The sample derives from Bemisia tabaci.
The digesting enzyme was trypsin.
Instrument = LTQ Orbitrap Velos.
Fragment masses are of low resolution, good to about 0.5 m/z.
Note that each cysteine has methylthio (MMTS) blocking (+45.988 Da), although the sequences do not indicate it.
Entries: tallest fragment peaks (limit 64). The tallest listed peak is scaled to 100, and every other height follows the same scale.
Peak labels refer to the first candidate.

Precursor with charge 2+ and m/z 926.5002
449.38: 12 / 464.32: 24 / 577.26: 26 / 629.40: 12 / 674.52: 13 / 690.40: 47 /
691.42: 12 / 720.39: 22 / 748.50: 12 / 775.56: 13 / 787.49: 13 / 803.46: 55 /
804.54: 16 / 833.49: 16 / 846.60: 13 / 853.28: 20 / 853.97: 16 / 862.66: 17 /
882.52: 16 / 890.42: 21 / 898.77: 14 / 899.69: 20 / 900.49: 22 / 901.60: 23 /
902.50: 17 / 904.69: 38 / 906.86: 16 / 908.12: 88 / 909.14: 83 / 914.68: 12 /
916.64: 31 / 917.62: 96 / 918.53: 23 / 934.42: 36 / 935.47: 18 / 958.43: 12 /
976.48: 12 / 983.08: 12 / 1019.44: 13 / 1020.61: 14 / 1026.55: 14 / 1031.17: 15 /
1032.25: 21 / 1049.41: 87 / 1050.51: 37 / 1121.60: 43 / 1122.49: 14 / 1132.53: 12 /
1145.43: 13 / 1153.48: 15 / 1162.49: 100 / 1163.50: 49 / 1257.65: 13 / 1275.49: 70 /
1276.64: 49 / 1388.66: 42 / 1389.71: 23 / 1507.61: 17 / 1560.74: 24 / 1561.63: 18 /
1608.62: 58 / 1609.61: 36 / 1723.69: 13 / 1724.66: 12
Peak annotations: 720.39 = y(6), 833.49 = y(7), 934.42 = y(8), 1049.41 = y(9), 1162.49 = y(10), 1275.49 = y(11), 1388.66 = y(12), 1560.74 = y(14), 1723.69 = y(15), 862.66 = y(15)++, 464.32 = b(4), 577.26 = b(5), 690.40 = b(6), 803.46 = b(7), 1019.44 = b(9), 1132.53 = b(10), 1507.61 = b(13), 1608.62 = b(14), 1145.43 = y(10)-NH3, 1257.65 = y(11)-H2O, 900.49 = b(8)-H2O, 890.42 = a(8), 917.62 = precursor-H2O++, 691.42 = b(6) isotope, 804.54 = b(7) isotope, 935.47 = y(8) isotope, 1050.51 = y(9) isotope, 1163.50 = y(10) isotope, 1276.64 = y(11) isotope, 1389.71 = y(12) isotope, 1561.63 = y(14) isotope, 1609.61 = b(14) isotope, 1724.66 = y(15) isotope
Best candidate: KYGDIIIDTLNNFTPK
Probability: 0.99
Other contenders: -
Elemental formula: C85H134N20O26 | Calculated monoisotopic mass: 1850.9778 Da | Precursor error: +4.3 ppm | Bonds covered: 11 of 15 | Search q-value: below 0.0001 | Species: Bemisia tabaci | Precursor neutral mass: 1850.986 Da | Stretches of unproven order: G3-D4, N11-F13, P15-K16